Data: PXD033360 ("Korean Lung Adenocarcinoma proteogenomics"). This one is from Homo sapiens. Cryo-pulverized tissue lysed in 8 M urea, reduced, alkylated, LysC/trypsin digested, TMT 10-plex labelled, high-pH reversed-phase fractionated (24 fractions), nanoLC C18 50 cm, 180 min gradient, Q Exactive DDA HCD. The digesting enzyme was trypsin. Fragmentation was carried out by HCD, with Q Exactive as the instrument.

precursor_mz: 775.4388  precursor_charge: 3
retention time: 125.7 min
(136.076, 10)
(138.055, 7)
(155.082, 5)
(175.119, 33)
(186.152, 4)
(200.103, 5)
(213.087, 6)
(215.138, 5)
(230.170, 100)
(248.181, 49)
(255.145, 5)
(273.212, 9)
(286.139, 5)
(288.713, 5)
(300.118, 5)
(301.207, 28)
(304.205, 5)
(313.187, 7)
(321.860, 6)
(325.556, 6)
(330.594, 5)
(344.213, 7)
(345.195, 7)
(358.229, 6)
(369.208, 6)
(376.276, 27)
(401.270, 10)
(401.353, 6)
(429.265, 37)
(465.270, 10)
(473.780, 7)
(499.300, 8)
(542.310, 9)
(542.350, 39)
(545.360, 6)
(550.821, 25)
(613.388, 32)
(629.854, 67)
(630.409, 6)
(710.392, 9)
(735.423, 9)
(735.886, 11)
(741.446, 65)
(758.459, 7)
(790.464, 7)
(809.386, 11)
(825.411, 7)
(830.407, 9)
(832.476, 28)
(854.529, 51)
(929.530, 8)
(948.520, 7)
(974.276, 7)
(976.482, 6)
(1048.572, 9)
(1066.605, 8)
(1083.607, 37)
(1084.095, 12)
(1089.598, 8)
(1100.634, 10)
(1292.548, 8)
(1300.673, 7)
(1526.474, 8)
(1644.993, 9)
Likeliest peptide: (+229.16)-AQLAQLPDSAPGPPPRPQVR
Est. probability: 99%
Monoisotopic mass: 2323.2964 Da
Precursor mass error: -0.8 ppm
Matched intensity: 69%
Cleavages seen: 11 of 19
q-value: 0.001
From protein: Carabin (TBC1D10C, Q8IV04)
Position in protein: 348-367
Protein's organism: Homo sapiens
Precursor neutral mass: 2323.295 Da
Ion assignments:
- internal PG, 155.082
- y(1), 175.119
- internal AQ, 200.103
- internal PD, 213.087
- tag ion, 230.170
- a(1), 273.212
- internal PDS, 300.118
- b(1), 301.207
- internal QLA, 313.187
- a(2), 401.270
- b(2), 429.265
- y(8)-NH3^2+, 465.270
- y(8)^2+, 473.780
- y(4), 499.300
- y(10)-NH3^2+, 542.310
- b(3), 542.350
- y(10)^2+, 550.821
- b(4), 613.388
- y(12)^2+, 629.854
- y(6)-NH3, 735.423
- y(14)^2+, 735.886
- b(5), 741.446
- y(7)-NH3, 832.476
- b(6), 854.529
- y(8)-NH3, 929.530
- y(18)^2+, 948.520
- b(8), 1066.605
- y(10)-NH3, 1083.607
- y(10), 1100.634